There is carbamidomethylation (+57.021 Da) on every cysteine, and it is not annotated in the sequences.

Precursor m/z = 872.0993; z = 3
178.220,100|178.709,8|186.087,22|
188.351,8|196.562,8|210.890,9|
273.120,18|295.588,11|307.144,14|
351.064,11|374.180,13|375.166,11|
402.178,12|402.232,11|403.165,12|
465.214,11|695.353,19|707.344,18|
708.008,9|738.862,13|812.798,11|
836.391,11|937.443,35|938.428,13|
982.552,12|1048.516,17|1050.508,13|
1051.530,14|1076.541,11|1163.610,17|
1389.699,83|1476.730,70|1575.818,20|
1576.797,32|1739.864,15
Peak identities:
- 307.144: y2 +CK
- 465.214: y4 +SA
- 707.344: y5 +K(gg)
- 836.391: y6 +E
- 937.443: y7 +T
- 1050.508: y8 +L
- 1163.610: y9 +L
- 1389.699: y11 +PE
- 695.353: y11++
- 1476.730: y12 +S
- 738.862: y12++
- 1575.818: y13 +V
- 1048.516: y18++
- 186.087: b2 +AN
- 273.120: b3 +S
- 402.178: b4-H2O
- 403.165: b4-NH3
Match: ANSFVGTAQYVSPELLTEK(gg)SACK 99%
Modifications: a diglycine remnant of ubiquitin on K19
Monoisotopic mass: 2613.2745 Da
Precursor mass error: +0.6 ppm
Explained intensity: 57%
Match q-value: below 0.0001
Order taken from the database: A1-N2, F4-V5, G6-Y10, P13-E14, S20-A21, C22-K23

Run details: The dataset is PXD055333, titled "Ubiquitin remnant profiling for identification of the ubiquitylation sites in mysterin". The sample material stems from Homo sapiens. Conditions of this sample: strain: HEK293T; material: cells; genotype: mysterin ATPase mutant (K2426A/K2775A) overexpression; extract: K-ε-GG ubiquitin remnant peptide enrichment. The proteins were cleaved with trypsin. Instrument = Orbitrap Fusion Lumos; fragmentation = HCD.